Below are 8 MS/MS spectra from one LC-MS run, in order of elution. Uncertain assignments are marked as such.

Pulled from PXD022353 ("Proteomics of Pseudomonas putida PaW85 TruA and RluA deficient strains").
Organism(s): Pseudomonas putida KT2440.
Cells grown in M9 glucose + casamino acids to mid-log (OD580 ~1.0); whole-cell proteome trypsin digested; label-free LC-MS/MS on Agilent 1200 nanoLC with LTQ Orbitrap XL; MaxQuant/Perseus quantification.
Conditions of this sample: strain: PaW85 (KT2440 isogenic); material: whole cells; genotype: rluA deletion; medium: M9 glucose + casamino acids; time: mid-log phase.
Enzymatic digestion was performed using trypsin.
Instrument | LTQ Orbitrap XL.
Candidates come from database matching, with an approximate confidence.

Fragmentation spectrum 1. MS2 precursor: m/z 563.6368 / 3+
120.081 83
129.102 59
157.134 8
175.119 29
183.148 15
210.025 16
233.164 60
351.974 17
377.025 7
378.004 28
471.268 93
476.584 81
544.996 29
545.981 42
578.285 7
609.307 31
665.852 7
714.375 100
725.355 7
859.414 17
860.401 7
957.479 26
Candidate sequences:
#1 FLPLDMTKRDPGAAR isolated at M+1 (0.90)
Elemental formula: C74H122N22O21S
Theoretical neutral mass: 1686.8876 Da
Measured neutral mass: 1687.889 Da (M+1 peak)
Residues whose order the peaks leave open: F1-L2, D5-D10, P11-A14
Fragment assignments: 714.375 y(13)^2+; 471.268 y(5); 120.081 F immonium; 476.584 y(13)^3+; 233.164 a(2); 609.307 y(11)^2+; 175.119 y(1); 665.852 y(12)^2+

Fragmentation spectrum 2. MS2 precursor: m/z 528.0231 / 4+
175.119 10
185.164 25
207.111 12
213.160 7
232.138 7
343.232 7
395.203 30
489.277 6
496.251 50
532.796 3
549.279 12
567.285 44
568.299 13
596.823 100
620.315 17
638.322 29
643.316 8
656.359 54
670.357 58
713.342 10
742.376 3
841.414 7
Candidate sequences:
#1 LVLTRHEQSAGFMAATYGR isolated at M+1 (0.99)
Elemental formula: C92H146N28O27S
Theoretical neutral mass: 2107.0633 Da
Measured neutral mass: 2108.063 Da (M+1 peak)
Residues whose order the peaks leave open: L1-V2, L3-Q8, A10-G11
Fragment assignments: 596.823 b(11)^2+; 670.357 b(12)^2+; 496.251 y(4); 567.285 y(5); 395.203 y(3); 638.322 y(6); 185.164 a(2); 620.315 y(6)-H2O; 549.279 y(5)-H2O; 175.119 y(1); 213.160 b(2); 232.138 y(2); 489.277 b(8)^2+; 532.796 b(9)^2+

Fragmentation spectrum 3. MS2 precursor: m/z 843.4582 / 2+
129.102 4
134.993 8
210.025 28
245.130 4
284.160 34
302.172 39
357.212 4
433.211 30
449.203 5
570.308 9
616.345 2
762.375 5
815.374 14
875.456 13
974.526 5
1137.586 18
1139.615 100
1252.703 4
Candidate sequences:
#1 STLMIPVQAQGGLGQGK isolated at M+1 (0.90)
Elemental formula: C72H125N21O23S
Theoretical neutral mass: 1683.8978 Da
Measured neutral mass: 1684.902 Da (M+1 peak)
Residues whose order the peaks leave open: S1-L3, P6-Q10, G11-K17
Fragment assignments: 1139.615 y(12); 302.172 b(3); 284.160 b(3)-H2O; 433.211 b(4); 570.308 y(12)^2+; 1252.703 y(13); 129.102 y(1)-H2O; 245.130 int LM; 616.345 y(7)

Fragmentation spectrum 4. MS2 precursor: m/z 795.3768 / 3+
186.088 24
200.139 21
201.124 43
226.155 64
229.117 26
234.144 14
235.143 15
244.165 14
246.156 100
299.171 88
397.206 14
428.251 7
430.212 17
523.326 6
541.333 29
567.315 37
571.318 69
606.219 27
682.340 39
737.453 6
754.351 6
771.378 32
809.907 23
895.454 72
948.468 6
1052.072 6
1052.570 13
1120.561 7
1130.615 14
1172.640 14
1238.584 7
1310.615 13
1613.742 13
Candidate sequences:
#1 NAIMVNQPMFDDIVNN(deam)GLYSK (0.98)
Elemental formula: C104H162N26O34S2
Theoretical neutral mass: 2383.1188 Da
Precursor error: -4.3 ppm
Measured neutral mass: 2383.109 Da
Residues whose order the peaks leave open: N1-A2, V5-Q7, P8-F10, D11-I13, V14-N15, G17-L18, S20-K21
Fragment assignments: 299.171 b(3); 895.454 y(8); 201.124 int DI-CO; 682.340 y(6); 567.315 y(5); 771.378 b(7); 606.219 int PMFDD; 229.117 int DI; 186.088 b(2); 430.212 b(4); 397.206 y(3); 234.144 y(2); 1613.742 y(14); 1238.584 y(11); 754.351 b(7)-NH3

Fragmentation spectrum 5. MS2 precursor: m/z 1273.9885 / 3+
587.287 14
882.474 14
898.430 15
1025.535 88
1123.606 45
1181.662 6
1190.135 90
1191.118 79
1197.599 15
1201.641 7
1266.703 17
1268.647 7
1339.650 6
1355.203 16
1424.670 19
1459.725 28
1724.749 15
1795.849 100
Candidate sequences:
#1 GTQIGTGSVVPGQDNKLSIAVPMLDAAGDPILDGSGNPR isolated at M+2 (0.60)
Measured neutral mass: 3818.944 Da (M+2 peak)
Fragment assignments: 1795.849 y(18); 1025.535 y(10); 1459.725 y(29)^2+; 898.430 y(18)^2+; 1197.599 y(12); 882.474 b(10)-H2O; 587.287 y(6); 1339.650 y(14)

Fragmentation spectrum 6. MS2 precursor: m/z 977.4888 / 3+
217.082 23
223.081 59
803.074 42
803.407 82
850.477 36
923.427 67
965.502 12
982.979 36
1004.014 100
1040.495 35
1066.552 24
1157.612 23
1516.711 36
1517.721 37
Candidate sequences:
#1 FIFDERDVRGEWVSLDDSYAAVLAR isolated at M+1 (0.40)
#2 FLFDERDVRGEWVSLDDSYAAVLAR isolated at M+1 (0.15)
Measured neutral mass: 2929.445 Da (M+1 peak)
Fragment assignments for the leading candidate: 1004.014 y(18)^2+; 923.427 b(7); 982.979 b(16)^2+; 850.477 y(8); 1040.495 b(17)^2+; 965.502 y(9)

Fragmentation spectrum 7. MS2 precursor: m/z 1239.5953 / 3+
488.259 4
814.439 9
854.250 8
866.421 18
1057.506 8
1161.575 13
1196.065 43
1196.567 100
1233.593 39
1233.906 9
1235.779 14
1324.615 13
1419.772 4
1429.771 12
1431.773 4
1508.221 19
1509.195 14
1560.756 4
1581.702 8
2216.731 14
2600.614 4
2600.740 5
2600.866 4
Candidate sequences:
#1 KEMVNVLMESYPPFSFLNDHNQLDGYDVDVAK isolated at M+2 (0.55)
Measured neutral mass: 3715.764 Da (M+2 peak)
Fragment assignments: 1196.567 y(21)^2+ M+1; 1196.065 y(21)^2+; 866.421 y(8); 1161.575 b(10); 1324.615 b(11); 814.439 b(7); 1057.506 b(9)-NH3; 488.259 b(4)

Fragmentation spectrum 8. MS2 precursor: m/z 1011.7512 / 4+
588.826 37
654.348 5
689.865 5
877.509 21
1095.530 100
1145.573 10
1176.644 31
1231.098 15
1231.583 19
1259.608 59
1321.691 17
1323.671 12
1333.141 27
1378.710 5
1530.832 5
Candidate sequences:
#1 VSLVHIVEPMAMAFGGDVPMDLSQLQQQQFDQAKER isolated at M+1 (0.60)
Measured neutral mass: 4042.976 Da (M+1 peak)
Fragment assignments: 1095.530 y(18)^2+; 1259.608 y(22)^2+; 588.826 b(11)^2+; 1176.644 b(11); 1333.141 y(23)^2+; 877.509 b(8); 1231.098 y(21)^2+; 654.348 b(12)^2+; 1378.710 b(13); 689.865 b(13)^2+